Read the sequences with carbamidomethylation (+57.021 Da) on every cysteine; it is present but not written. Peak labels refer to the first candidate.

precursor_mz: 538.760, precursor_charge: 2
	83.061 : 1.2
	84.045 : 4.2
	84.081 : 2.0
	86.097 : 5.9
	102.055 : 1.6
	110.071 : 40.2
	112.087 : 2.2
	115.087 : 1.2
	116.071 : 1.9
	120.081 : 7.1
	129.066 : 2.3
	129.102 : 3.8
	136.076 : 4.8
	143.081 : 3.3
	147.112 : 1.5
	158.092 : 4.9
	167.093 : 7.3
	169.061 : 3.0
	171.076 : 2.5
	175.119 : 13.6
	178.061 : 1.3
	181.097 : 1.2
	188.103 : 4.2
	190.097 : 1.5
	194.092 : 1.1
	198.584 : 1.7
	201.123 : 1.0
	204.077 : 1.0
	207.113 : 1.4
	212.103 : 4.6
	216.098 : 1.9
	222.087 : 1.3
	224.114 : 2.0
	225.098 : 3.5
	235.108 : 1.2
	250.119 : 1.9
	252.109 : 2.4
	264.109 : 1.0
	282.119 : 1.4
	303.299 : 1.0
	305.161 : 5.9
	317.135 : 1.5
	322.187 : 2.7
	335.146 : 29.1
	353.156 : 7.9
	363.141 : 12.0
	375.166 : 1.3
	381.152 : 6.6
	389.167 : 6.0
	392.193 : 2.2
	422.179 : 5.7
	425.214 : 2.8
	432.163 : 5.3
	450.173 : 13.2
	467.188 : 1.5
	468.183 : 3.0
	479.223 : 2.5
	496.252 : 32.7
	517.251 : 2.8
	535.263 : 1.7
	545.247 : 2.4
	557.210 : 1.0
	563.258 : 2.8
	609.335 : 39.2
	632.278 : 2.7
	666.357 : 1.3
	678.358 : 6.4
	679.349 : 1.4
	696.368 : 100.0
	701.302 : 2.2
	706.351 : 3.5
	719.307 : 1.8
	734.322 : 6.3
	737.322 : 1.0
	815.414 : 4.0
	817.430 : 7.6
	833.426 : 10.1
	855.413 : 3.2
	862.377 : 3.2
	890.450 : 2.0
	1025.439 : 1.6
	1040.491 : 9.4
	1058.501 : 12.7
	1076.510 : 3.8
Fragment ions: 175.119 -> y1 +R, 322.187 -> y2 +F, 496.252 -> y4 +SS, 609.335 -> y5 +L, 696.368 -> y6 +S, 833.426 -> y7 +H, 890.450 -> y8 +G, 381.152 -> b4, 468.183 -> b5 +S, 158.092 -> y1-NH3, 305.161 -> y2-NH3, 392.193 -> y3-NH3, 479.223 -> y4-NH3, 678.358 -> y6-H2O, 815.414 -> y7-H2O, 169.061 -> b2-H2O, 363.141 -> b4-H2O, 450.173 -> b5-H2O, 563.258 -> b6-H2O, 737.322 -> b8-H2O, 102.055 -> a1, 216.098 -> a3, 353.156 -> a4, 1076.510 -> precursor, 201.123 -> int SL, 207.113 -> int SF-CO, 225.098 -> int HS, 235.108 -> int SF, 252.109 -> int GGH, 264.109 -> int GHS-H2O, 282.119 -> int GHS, 84.045 -> immonium E-H2O, 86.097 -> immonium L/I, 110.071 -> immonium H, 112.087 -> immonium R-NH3, 120.081 -> immonium F
Putative peptide: EGGHSLSSFR (prob. 99%)
PTMs: none
Formula: C45H69N15O16
Calculated mass: 1075.5047 Da
Explained intensity: 67%
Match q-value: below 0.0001
Measured neutral mass: 1075.505 Da
Apparently also in the isolation window: NTPNYYQGHDYSR (3+), giving 425.214 -> y3, 734.322 -> y6, 862.377 -> y7, 1025.439 -> y8

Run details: The analysed material came from Schistosoma mansoni. Recorded for this sample: material: esophageal fragment; time: adult, 45 days after mouse infection. The sample was digested using trypsin.